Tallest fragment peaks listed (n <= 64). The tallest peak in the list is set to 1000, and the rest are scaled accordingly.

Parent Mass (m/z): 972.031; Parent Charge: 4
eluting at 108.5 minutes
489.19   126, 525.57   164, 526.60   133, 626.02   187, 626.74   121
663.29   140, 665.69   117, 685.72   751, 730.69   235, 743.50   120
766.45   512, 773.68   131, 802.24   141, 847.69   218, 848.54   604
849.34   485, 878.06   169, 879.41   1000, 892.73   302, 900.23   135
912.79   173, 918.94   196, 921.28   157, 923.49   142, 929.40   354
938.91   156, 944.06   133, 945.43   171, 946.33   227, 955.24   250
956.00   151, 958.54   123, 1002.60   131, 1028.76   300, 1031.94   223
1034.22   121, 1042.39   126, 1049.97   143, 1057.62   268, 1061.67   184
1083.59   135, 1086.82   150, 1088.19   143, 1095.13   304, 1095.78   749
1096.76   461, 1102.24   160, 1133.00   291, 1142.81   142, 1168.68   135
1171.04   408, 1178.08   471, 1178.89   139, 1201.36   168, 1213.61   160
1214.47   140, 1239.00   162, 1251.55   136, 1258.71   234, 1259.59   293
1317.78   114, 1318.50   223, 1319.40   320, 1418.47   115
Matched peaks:
489.19: y2
626.02: b9²⁺
685.72: y8²⁺
766.45: b12²⁺
879.41: y19³⁺
892.73: y12²⁺
912.79: b14²⁺
1028.76: b23³⁺
1031.94: y14²⁺
1095.13: b17²⁺
1171.04: b27³⁺
1178.08: y16²⁺
1201.36: b19²⁺
1213.61: y17²⁺
1258.71: b20²⁺
1318.50: y19²⁺
1418.47: y21²⁺
Interpretation: (tmt)-SRPAMYDVTPIAYEDYSPDDK(tmt)PLVTLIK(tmt)
Match probability: 99%
Runners-up: none in contention
Elemental formula: C169[13C]12H285N36[15N]3O52S; Theoretical neutral mass: 3884.0890 Da; Intensity explained: 37%; From protein: Delta and Notch-like epidermal growth factor-related receptor (Dner, Q8JZM4); Species: Mus musculus; Observed mass: 3884.095 Da

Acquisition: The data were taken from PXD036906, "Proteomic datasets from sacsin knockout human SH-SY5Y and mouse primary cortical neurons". This one is from Mus musculus. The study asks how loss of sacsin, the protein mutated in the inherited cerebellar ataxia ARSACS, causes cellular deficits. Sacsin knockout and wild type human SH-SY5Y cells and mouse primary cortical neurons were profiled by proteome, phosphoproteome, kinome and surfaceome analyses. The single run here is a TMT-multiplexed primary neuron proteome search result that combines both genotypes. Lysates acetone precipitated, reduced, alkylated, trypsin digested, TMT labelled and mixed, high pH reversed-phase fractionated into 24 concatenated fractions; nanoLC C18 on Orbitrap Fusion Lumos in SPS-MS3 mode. Digestion protease: trypsin. Fragmentation method: CID. The fragment scans are low resolution (about ±0.5 m/z).